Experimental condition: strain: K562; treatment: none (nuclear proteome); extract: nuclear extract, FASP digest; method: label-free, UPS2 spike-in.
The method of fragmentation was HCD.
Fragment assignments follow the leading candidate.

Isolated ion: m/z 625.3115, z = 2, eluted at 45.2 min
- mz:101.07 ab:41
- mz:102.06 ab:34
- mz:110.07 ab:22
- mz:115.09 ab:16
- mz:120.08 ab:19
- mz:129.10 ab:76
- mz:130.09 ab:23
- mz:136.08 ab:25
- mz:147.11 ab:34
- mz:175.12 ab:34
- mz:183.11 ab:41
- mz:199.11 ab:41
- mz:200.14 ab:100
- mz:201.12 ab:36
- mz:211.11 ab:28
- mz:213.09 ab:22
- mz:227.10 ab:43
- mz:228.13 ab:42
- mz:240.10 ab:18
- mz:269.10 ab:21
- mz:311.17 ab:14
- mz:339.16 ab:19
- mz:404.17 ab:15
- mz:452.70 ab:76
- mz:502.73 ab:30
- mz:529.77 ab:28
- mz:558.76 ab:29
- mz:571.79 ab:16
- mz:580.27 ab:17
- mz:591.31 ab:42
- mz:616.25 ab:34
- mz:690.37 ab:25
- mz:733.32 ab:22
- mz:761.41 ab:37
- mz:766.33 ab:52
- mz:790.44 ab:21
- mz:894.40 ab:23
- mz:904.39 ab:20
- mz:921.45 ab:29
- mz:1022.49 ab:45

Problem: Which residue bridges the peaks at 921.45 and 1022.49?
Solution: The match is threonine (T): gap 101.04, residue mass 101.05.

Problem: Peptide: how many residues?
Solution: Residues: 12.

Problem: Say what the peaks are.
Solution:
y1 147.11
y6 591.31
y7 690.37
y8 761.41
y9 921.45
y10 1022.49
b2 228.13
y1-H2O 129.10
y1-NH3 130.09
b2-NH3 211.11
b3-H2O 311.17
a2 200.14
Q immonium 101.07

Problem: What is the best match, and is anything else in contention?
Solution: NLTC(cam)AVGTTGQK (0.99)

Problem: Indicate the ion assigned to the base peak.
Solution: The peak at m/z 200.14 belongs to a2, i.e. the first 2 residues (NL), charge 1+, minus CO.

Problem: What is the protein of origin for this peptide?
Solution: Wings apart-like protein homolog (WAPL, Q7Z5K2), residues 1167 to 1178.

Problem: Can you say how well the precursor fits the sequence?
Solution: Theoretical m/z 625.3139; mass error -3.8 ppm.